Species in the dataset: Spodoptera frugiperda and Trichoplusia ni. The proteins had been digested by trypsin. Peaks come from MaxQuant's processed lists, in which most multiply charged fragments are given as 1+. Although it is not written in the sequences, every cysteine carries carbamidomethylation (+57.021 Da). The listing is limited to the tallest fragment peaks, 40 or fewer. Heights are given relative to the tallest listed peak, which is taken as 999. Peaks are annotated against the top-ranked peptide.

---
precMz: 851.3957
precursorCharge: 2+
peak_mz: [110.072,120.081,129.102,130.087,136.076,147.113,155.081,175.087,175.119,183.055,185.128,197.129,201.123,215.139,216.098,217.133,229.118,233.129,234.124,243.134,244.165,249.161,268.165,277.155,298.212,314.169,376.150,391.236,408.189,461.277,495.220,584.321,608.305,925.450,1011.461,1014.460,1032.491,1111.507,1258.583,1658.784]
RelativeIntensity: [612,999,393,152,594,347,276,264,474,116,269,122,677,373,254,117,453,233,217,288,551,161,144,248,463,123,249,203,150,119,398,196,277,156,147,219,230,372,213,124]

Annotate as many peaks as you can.
  147.11 y(1)
  408.19 y(3)
  495.22 y(4)
  608.31 y(5)
  925.45 y(8)
  1111.51 y(10)
  1258.58 y(11)
  229.12 b(2)
  129.10 y(1)-H2O
  130.09 y(1)-NH3
  201.12 a(2)
  120.08 immonium F

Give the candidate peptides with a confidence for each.
DLSQFGESMVISCTK - 99%

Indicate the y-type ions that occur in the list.
y1, y3, y4, y5, y8, y10 and y11.

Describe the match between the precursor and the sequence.
The theoretical m/z is 851.3948, which gives an error of +1.1 ppm.

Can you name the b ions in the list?
b2.

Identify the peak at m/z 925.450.
The annotation at m/z 925.450 is y(8), which stands for the last 8 residues (SMVISCTK), charge 1+.